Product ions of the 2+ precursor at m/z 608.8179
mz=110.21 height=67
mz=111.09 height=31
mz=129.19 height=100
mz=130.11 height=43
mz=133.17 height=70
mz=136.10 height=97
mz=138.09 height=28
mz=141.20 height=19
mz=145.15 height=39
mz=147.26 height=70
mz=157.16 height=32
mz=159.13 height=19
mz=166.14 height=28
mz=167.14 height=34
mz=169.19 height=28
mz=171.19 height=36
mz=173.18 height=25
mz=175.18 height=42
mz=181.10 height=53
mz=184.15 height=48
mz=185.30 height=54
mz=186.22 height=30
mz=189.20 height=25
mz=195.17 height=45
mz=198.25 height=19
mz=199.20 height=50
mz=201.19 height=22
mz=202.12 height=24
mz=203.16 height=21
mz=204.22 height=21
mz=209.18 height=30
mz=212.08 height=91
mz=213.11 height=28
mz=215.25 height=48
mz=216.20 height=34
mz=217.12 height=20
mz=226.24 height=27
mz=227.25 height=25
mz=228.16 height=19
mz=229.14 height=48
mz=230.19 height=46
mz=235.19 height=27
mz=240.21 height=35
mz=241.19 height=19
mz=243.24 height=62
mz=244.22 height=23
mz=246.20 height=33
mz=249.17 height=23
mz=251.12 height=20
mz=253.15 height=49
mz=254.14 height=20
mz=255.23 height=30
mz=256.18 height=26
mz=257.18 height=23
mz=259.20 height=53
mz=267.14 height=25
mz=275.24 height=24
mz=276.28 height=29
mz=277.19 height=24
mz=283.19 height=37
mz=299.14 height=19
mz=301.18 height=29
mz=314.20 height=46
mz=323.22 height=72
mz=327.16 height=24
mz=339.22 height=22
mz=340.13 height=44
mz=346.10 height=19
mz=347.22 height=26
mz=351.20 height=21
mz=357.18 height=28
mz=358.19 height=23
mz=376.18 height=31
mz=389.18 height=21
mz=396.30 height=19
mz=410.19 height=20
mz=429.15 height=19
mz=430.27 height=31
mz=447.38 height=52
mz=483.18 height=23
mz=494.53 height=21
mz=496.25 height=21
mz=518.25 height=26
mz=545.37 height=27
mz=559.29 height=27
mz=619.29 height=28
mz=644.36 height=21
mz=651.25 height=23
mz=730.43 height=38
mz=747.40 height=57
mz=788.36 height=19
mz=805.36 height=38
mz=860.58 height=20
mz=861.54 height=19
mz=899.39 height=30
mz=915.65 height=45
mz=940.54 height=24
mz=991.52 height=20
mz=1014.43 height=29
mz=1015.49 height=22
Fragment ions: 147.26 = y1; 275.24 = y2; 376.18 = y3; 447.38 = y4; 518.25 = y5; 619.29 = y6; 747.40 = y7; 860.58 = y8; 229.14 = b2; 357.18 = b3; 129.19 = y1-H2O; 339.22 = b3-H2O; 201.19 = a2
Top candidate: NNQLQTAATQK 0.99
Mods: none; Molecular formula: C49H85N17O19; Calculated mass: 1215.6208 Da; Matched intensity: 16%; Bond coverage: 9 of 10; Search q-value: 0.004; Cleavage: one end was not made by the enzyme; Residues whose order the peaks leave open: none

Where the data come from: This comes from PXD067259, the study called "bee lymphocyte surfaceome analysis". Taxon: Apis mellifera. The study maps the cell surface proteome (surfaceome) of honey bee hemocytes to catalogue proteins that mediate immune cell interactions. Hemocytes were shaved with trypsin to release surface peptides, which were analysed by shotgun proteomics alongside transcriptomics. Hemolymph hemocytes pelleted, washed with EDTA-DPBS or EDTA-ABC, cell-surface shaving with trypsin 1 h at 37°C, supernatant further digested 16 h, Omix tip cleanup; nano LC (uPAC column) on Orbitrap Exploris 240, 60 min DDA shotgun. Recorded for this sample: material: hemocytes; extract: cell-surface tryptic shaving peptides. The digest was prepared with trypsin. MS instrument: Orbitrap Exploris 240 | fragmentation: HCD. Fragment m/z values are accurate only to about 0.5.